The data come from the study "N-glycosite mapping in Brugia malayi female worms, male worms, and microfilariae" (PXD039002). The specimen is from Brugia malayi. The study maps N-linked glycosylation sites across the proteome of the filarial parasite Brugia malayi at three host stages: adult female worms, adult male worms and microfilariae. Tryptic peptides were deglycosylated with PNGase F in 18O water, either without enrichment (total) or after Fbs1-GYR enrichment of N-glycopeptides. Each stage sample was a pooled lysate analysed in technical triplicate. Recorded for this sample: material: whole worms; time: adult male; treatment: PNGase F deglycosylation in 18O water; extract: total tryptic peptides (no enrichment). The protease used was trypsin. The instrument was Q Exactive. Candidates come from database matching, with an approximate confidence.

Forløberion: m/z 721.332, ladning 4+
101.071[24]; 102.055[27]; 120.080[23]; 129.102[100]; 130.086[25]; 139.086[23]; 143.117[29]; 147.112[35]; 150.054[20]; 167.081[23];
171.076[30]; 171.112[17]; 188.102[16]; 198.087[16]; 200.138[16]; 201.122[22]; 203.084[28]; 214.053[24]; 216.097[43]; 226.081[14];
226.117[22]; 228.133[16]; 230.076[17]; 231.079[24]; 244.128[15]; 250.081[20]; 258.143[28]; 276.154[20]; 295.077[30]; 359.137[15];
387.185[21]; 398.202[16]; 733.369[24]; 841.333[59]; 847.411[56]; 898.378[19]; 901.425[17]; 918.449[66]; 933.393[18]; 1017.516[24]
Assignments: 129.102 y1-H2O+, 918.449 y8+, 841.333 b14++, 847.411 y7+, 147.112 y1+, 295.077 b2+, 258.143 y2-H2O+, 102.055 Imm-E, 130.086 y1-NH3+, 1017.516 y9+, 733.369 y6+, 101.071 Imm-Q, 231.079 b2-CH4SO+, 387.185 y3-H2O+, 276.154 y2+, 933.393 b16++, 901.425 y8-NH3+, 359.137 b3-CH4SO+
Candidates: {"M[+15.9949]M[+15.9949]QTENDLDKAQEDLAVANTNLEEK": "90%"}
Modified residues: oxidation on M1 and oxidation on M2
Elemental formula: C116H192N32O49S2
Monoisotopic mass: 2881.2957 Da
Precursor neutral mass: 2881.299 Da
Order taken from the database: Q3-D14, L15-A16, T20-E23